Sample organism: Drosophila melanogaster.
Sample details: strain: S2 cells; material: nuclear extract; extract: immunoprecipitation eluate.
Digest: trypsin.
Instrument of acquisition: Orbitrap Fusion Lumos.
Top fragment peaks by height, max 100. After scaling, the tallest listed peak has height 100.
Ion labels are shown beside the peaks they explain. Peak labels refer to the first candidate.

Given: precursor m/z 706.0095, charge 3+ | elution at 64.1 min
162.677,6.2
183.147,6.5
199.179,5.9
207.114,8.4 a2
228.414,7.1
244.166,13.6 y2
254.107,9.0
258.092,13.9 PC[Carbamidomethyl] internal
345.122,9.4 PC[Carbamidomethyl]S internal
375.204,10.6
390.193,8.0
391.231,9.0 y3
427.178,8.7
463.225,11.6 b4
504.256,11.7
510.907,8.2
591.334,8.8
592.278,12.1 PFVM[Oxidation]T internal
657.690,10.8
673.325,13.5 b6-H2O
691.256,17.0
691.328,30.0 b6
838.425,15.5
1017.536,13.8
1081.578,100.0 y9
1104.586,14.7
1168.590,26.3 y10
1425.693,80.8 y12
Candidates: {"FSEVEVPC[Carbamidomethyl]SPFVM[Oxidation]TVFPK": 0.90}
Modifications: carbamidomethylation on C8 and oxidation on M13 | Chemical formula: C98H146N20O28S2 | Mass error: +0.5 ppm | Cleavages seen: 6 of 17 | Neutral mass: 2115.007 Da | Stretches of unproven order: F1-V4, E5-V6, P7-C8, P10-V15, P17-K18